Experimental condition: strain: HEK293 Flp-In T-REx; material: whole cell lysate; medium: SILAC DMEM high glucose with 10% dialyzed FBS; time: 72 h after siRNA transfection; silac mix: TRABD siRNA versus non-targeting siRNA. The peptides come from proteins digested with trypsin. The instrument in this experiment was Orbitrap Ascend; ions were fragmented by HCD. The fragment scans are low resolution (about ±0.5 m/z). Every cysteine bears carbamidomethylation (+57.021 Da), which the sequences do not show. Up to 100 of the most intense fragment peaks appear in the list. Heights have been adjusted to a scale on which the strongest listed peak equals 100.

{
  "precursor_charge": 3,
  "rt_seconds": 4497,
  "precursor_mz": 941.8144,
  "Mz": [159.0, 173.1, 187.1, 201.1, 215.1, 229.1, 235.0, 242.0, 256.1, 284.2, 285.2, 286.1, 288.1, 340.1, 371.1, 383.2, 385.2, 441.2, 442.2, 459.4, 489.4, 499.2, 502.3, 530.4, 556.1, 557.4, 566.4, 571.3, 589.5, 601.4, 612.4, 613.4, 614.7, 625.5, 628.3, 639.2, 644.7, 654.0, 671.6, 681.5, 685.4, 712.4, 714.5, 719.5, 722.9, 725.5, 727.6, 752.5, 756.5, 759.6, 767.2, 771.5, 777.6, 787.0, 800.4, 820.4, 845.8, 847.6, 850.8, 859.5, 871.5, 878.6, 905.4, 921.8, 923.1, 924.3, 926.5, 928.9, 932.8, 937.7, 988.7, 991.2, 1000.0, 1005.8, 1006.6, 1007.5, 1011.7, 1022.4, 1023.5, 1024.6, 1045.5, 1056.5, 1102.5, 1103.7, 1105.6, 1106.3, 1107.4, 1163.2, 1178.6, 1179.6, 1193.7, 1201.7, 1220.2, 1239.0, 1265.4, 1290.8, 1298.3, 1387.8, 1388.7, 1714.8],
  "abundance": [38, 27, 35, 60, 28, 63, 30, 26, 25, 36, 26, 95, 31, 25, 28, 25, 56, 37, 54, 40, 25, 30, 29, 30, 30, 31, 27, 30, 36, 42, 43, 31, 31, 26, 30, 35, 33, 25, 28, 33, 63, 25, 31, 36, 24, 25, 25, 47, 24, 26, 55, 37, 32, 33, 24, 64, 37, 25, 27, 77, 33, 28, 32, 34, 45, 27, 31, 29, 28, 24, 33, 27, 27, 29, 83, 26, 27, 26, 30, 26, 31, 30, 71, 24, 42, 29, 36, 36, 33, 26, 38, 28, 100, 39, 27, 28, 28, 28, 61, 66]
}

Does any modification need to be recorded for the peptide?
Yes, it carries a heavy SILAC label on R26.

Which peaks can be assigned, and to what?
284.2 y2, 442.2 y4, 557.4 y5, 628.3 y6, 685.4 y7, 859.5 y9, 1006.6 y10, 1105.6 y11, 1388.7 y13, 1714.8 y16, 926.5 y17++, 1000.0 y18++, 1056.5 y19++, 1106.3 y20++, 1298.3 y24++, 229.1 b2, 286.1 b3, 712.4 b7, 767.2 b14++, 800.4 y15-H2O++, 991.2 y18-H2O++, 201.1 a2, 385.2 b4 or y3, 1220.2 y22++ or b23++, 159.0 imm. W, 1007.5 y10 iso1

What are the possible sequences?
DLGVLDVIFHPTQPWVFSSGADGTVR[+10.0083] (99%)

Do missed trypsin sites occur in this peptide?
The peptide contains none.